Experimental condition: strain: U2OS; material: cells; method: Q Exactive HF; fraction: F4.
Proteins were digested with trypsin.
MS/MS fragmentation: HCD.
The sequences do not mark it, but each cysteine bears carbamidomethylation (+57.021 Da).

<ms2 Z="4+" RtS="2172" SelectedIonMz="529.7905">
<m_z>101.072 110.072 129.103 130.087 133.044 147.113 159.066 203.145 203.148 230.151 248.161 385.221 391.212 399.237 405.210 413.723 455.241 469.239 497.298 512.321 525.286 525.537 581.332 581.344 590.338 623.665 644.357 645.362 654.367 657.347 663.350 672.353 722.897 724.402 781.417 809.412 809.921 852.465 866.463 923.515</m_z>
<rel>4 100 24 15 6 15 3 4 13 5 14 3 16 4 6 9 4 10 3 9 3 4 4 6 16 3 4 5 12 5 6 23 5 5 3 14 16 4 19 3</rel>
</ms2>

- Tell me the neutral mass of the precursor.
  Neutral mass: 2115.133 Da; formula: (m/z − 1.00728) × 4.

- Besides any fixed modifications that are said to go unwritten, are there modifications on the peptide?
  No, there is none to report.

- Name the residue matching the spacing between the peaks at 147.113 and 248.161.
  The spacing comes out at 101.048. That corresponds to threonine (T), residue mass 101.048.

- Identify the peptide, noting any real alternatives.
  LRELCHQWLRPEIHTK
Conf.: very strong
Other candidates: -

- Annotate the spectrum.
    101.072 Imm-Q
  110.072 Imm-H
  129.103 y1-H2O
  130.087 y1-NH3
  133.044 Imm-C(cam)
  147.113 y1
  230.151 y2-H2O
  248.161 y2
  385.221 y3
  399.237 b3
  405.210 b6++
  469.239 b7++
  497.298 y8++
  512.321 b4
  525.286 parent-H2O++++
  525.537 parent-NH3++++
  581.332 y9-H2O++
  590.338 y9++
  623.665 b14+++
  644.357 a5
  645.362 y10-H2O++
  654.367 y10++
  657.347 b15+++
  672.353 b5
  722.897 y11++
  724.402 y6
  781.417 a6
  809.412 b6
  809.921 b12++
  866.463 b13++

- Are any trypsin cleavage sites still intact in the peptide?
  missed=1; after R2.

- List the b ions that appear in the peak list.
  b3, b4, b5, b6, b7, b12, b13, b14 and b15.

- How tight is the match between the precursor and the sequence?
  The m/z should be 529.7863 in theory, so the error is +8.0 ppm.

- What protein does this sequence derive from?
  Zinc finger and SCAN domain-containing protein 31 (ZSCAN31, Q96LW9), residues 60 to 75.